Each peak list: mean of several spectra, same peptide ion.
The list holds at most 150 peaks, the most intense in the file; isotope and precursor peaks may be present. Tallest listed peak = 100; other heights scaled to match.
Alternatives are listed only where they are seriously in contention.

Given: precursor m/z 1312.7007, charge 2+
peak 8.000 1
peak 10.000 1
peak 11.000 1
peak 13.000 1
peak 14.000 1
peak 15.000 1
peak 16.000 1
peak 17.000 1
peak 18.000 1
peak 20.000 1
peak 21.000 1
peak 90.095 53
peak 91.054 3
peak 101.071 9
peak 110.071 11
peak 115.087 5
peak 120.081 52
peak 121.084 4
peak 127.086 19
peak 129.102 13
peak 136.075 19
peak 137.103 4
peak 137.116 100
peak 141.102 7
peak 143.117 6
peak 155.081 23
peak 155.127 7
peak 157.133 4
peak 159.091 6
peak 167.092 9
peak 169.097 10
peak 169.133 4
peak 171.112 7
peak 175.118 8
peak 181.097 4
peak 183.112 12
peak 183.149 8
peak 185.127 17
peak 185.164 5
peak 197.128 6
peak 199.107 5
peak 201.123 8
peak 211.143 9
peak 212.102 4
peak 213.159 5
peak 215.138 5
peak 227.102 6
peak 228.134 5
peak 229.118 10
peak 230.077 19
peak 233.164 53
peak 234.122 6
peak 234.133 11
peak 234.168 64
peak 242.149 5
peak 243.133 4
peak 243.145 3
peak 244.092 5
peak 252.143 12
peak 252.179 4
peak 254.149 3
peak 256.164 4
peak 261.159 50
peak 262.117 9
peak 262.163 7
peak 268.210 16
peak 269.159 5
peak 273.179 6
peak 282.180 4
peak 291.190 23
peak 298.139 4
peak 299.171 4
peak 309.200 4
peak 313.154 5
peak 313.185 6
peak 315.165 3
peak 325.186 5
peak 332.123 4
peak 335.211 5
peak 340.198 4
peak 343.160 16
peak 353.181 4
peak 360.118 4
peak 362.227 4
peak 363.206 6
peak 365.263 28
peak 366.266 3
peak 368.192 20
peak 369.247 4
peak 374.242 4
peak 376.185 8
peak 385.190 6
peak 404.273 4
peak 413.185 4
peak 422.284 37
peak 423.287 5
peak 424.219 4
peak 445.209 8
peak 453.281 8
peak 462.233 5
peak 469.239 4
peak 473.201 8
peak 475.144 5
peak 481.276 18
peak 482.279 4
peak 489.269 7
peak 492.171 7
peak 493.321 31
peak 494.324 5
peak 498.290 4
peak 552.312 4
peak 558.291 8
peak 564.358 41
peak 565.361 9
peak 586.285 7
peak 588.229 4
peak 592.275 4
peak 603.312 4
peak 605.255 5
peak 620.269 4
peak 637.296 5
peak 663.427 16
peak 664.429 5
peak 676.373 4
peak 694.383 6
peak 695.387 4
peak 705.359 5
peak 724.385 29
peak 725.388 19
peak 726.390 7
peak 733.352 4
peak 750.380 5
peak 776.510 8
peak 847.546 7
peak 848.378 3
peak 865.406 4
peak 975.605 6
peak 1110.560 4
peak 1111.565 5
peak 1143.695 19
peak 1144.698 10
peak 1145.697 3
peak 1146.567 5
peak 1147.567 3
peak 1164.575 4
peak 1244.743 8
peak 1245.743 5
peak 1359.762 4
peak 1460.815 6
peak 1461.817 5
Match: LFIDNFDK[Label:13C(6)15N(2)]YTDTPAGAALVAAGPK[Label:13C(6)15N(2)]L 0.99
Chemical formula: C109[13C]12H186N24[15N]4O36
Calculated mass: 2623.3869 Da
Share of listed intensity explained: 44%
Backbone bonds with an ion: 19 of 24
Stretches of unproven order: L1-F2, K8-Y9, P13-A14, G15-A16, K24-L25
What each peak is: imm. F at 120.081, imm. F M+1 at 121.084, imm. Y at 136.075, a2 at 233.164, VAA internal at 242.149, AAL internal at 256.164, b2 at 261.159, b2 M+1 at 262.163, y2 at 268.210, GPK[Label:13C(6)15N(2)] internal at 291.190, VAAG internal at 299.171, GAAL internal at 313.185, IDN internal at 343.160, AGPK[Label:13C(6)15N(2)] internal at 362.227, y3 at 365.263, y3 M+1 at 366.266, PAGAA internal at 368.192, b3 at 374.242, FID internal at 376.185, y4-H2O at 404.273, y4 at 422.284, y4 M+1 at 423.287, PAGAAL internal at 481.276, PAGAAL internal M+1 at 482.279, b4 at 489.269, DNFD internal at 492.171, y5 at 493.321, y5 M+1 at 494.324, y6 at 564.358, y6 M+1 at 565.361, b5-NH3 at 586.285, b5 at 603.312, y7 at 663.427, y7 M+1 at 664.429, b6-NH3 at 733.352, b6 at 750.380, y8 at 776.510, y9 at 847.546, b7-NH3 at 848.378, b7 at 865.406, y11 at 975.605, y13 at 1143.695, y13 M+1 at 1144.698, y13 M+2 at 1145.697, b9-H2O at 1146.567, b9-H2O M+1 at 1147.567, b9 at 1164.575, y14 at 1244.743, y14 M+1 at 1245.743, y15 at 1359.762, y16 at 1460.815, y16 M+1 at 1461.817

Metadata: This one is from Escherichia coli. Acquired with HCD fragmentation.